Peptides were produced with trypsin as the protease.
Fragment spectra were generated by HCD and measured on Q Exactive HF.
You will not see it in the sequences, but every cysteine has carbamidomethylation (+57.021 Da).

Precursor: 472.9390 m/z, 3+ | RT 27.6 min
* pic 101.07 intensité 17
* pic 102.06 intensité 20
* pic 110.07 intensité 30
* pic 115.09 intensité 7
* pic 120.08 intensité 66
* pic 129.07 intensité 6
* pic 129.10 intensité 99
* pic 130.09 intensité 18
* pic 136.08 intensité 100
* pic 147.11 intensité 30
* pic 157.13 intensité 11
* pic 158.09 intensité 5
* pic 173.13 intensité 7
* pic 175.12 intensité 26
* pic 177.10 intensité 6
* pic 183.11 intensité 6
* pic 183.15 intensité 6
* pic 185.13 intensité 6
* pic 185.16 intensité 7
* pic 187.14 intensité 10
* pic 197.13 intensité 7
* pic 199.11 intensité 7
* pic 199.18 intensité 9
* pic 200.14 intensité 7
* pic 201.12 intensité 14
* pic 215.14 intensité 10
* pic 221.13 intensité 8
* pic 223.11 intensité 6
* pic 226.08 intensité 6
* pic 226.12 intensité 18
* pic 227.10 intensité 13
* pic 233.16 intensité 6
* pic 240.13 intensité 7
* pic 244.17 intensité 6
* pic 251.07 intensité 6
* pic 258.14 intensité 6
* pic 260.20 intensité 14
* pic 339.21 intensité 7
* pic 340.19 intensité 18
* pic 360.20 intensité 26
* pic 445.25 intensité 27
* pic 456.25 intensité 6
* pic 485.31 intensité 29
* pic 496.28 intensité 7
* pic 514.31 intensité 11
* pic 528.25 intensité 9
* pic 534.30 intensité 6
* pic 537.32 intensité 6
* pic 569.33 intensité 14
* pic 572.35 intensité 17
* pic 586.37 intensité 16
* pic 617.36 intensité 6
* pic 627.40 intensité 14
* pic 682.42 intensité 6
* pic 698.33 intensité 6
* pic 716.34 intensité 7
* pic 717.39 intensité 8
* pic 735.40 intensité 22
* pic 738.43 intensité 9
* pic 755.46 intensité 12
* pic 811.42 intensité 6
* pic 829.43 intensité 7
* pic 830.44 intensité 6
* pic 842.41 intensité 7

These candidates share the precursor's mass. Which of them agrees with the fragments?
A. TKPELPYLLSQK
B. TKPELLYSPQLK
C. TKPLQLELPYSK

Candidate B. Counting the matched b and y ions gives 4 for A, 8 for B and 2 for C.

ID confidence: strong
Peak identities: 136.08 -> Imm-Y | 129.10 -> y1-H2O+ | 147.11 -> y1+ | 485.31 -> y4+ | 735.40 -> y6+ | 102.06 -> Imm-E | 130.09 -> y1-NH3+ | 340.19 -> int PEL | 572.35 -> y5+ | 101.07 -> Imm-Q | 569.33 -> b5+ | 260.20 -> y2+ | 717.39 -> y6-H2O+ | 339.21 -> int PQL | 456.25 -> b4+ | 682.42 -> b6+